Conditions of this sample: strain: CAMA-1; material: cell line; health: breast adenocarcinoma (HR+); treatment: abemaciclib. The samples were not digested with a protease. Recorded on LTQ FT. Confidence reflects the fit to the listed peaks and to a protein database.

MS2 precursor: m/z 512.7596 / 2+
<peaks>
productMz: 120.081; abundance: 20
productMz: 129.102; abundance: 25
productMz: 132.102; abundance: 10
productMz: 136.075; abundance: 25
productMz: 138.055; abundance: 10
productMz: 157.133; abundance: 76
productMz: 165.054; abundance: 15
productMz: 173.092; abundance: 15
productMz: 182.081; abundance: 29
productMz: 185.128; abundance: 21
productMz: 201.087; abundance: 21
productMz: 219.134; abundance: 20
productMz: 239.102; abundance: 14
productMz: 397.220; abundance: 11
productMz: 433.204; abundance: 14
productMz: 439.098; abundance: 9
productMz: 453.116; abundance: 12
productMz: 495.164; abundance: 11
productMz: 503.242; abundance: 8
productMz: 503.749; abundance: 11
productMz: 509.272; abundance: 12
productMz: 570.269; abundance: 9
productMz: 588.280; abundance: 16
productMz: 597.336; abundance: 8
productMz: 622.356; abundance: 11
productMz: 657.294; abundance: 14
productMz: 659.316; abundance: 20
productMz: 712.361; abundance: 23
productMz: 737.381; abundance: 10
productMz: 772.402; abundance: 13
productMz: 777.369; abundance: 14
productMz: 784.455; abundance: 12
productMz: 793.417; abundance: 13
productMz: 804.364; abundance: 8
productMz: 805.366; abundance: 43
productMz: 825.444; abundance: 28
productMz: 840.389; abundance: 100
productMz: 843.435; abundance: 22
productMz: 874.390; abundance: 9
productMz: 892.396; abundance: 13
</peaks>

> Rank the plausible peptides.
ALCDIKQAY [very strong, 99%]

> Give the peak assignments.
  182.081 y1
  509.272 y4
  622.356 y5
  737.381 y6
  840.389 y7
  185.128 b2
  772.402 b7
  843.435 b8
  157.133 a2
  503.749 precursor-H2O(2+)
  136.075 imm Y
Likely interfering peptide: AEIDSIHQL (2+, m/z 513.27): y1 132.102, b2 201.087, y3 397.220, y5 597.336, y6 712.361, y7 825.444